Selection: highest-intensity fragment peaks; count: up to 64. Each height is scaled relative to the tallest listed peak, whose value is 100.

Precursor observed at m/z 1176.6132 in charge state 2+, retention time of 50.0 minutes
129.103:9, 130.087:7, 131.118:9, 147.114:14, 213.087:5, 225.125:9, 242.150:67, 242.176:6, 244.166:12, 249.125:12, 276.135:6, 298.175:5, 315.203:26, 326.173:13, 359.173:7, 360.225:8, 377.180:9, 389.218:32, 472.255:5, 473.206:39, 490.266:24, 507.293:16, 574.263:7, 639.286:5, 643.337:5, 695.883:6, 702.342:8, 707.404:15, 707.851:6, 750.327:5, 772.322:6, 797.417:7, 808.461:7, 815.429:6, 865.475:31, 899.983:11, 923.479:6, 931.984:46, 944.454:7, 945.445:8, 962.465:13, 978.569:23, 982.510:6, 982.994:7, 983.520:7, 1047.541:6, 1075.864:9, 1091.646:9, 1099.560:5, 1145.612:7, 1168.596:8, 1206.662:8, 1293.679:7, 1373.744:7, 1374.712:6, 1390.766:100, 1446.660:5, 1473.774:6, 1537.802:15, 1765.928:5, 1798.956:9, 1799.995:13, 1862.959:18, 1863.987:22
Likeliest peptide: IQFTPDLM(ox)PSDILGTSIFNVK [confident]
Mods: oxidation on M8; Chemical formula: C107H170N24O33S; Error: +1.5 ppm; Matched intensity: 78%; Protein match: ATPase associated with various cellular activities AAA_3 (Celly_0211, F0RGM1); Protein's organism: Cellulophaga lytica; Stretches of unproven order: I1-Q2, S16-I17, N19-V20
Annotation:
y13 1390.766
b2 242.150
y17 2+ 931.984
internal-PDLM(ox) 473.206
b3 389.218
y8 865.475
b4 490.266
y9 978.569
y17 1862.959
y4 507.293
y14 1537.802
y6 707.404
y1 147.114
internal-PDL 326.173
b8 962.465
internal-FT 249.125
y17-CH4SO 2+ 899.983
y10 1091.646
y1-H2O 129.103
y17-CH4SO 1798.956
b2-NH3 225.125
internal-QFT 377.180
b6 702.342
y11 1206.662
b8-NH3 945.445
y3 360.225
b8-H2O 944.454
internal-QFT-H2O 359.173
y1-NH3 130.087
b7-H2O 797.417
y12 1293.679
y7 808.461
y13-NH3 1373.744
internal-QF 276.135
y13 2+ 695.883
y18 2+ 982.510
b7 815.429
y19-NH3 2+ 1047.541
y17-NH3 2+ 923.479
b4-H2O 472.255
internal-PD 213.087
y16 1765.928

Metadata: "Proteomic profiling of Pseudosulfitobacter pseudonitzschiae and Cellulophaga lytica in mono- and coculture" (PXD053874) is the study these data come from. The study's record names Cellulophaga lytica and Pseudosulfitobacter pseudonitzschiae. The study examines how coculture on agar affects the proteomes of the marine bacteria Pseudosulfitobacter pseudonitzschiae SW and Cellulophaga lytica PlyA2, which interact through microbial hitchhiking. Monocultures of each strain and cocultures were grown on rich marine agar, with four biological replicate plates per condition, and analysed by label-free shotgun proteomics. The sample: material: cells from agar colonies; medium: RMAR agar (1.2% agar). Cleavage enzyme: trypsin. Which instrument and fragmentation? Orbitrap Exploris 480 and HCD.